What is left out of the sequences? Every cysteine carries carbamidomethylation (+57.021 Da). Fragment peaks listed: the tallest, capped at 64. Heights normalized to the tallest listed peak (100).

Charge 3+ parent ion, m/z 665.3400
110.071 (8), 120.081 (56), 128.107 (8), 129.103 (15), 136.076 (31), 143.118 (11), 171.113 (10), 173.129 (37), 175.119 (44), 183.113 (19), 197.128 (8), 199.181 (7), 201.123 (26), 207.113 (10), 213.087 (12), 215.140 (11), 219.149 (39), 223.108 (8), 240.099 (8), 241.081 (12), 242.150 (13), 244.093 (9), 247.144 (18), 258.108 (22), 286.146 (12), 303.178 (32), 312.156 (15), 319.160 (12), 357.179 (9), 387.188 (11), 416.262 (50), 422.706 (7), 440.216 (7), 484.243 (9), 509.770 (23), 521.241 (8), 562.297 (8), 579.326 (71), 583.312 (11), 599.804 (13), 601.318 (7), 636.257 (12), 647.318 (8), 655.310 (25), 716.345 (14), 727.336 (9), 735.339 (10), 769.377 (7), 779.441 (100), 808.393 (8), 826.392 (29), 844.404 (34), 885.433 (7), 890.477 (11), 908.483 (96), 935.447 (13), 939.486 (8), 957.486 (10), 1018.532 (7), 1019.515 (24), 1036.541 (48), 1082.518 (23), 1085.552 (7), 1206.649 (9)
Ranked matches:
#1 VTETGLDAGLQELSYLQR picked at isotope +1 (0.90)
Chemical formula: C86H141N23O31
Bond coverage: 12 of 17
Precursor neutral mass: 1992.998 Da (M+1 peak)
Identified fragments: 136.08: immonium Y; 143.12: int(GL-CO); 171.11: int(GL); 173.13: a2+; 175.12: y1+; 183.11: b2-H2O+; 201.12: b2+; 240.10: int(QE-H2O); 242.15: int(LQ); 244.09: int(DAG); 258.11: int(QE); 303.18: y2+; 312.16: b3-H2O+; 357.18: int(GLDA); 387.19: int(TGLD); 416.26: y3+; 509.77: y8-H2O++; 562.30: y4-NH3+; 579.33: y4+; 583.31: b6-H2O+; 601.32: b6+; 716.35: b7+; 769.38: b8-H2O+; 779.44: y6+; 826.39: b9-H2O+; 844.40: b9+; 890.48: y7-H2O+; 908.48: y7+; 939.49: b10-H2O+; 957.49: b10+; 1018.53: y8-H2O+; 1019.52: y8-NH3+; 1036.54: y8+; 1085.55: b11+; 1206.65: y10+

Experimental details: The biological material was derived from Homo sapiens. Cleaved with trypsin. MS2 fragmentation method: HCD.